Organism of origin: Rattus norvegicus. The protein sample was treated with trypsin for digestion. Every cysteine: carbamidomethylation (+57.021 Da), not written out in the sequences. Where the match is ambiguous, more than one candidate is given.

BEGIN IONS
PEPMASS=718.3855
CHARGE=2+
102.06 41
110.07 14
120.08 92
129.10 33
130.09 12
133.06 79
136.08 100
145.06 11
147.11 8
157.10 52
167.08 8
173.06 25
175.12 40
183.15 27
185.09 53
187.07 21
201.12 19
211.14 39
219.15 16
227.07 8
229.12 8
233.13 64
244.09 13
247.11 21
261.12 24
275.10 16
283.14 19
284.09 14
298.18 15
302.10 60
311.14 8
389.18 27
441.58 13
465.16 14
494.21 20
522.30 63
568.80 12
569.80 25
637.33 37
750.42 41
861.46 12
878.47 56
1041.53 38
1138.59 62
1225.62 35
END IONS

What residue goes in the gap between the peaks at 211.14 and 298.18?
The step is 87.04; serine (S) has residue mass 87.03 and matches it.

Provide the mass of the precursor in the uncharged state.
First m/z − 1.00728, then × 2: 1434.756 Da.

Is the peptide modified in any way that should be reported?
Yes, report deamidation on N8.

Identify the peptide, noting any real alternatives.
IPSPYQIN(+0.98)FLSR 99%

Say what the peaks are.
mz,ion
120.08,Imm-F
136.08,Imm-Y
157.10,int PS-CO
167.08,int PS-H2O
175.12,y1
183.15,a2
185.09,int PS
201.12,int LS
211.14,b2
229.12,int IN(+0.98)
233.13,int PY-CO
261.12,int PY
298.18,b3
389.18,int PYQ
522.30,y4
569.80,y9^2
637.33,y5
750.42,y6
878.47,y7
1041.53,y8
1138.59,y9
1225.62,y10

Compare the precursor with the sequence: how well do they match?
The calculated m/z is 718.3826, so the error is +4.0 ppm.

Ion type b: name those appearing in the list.
b2 and b3.

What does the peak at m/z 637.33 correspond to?
Peak m/z 637.33 -> y5: the last 5 residues (NFLSR), charge 1+.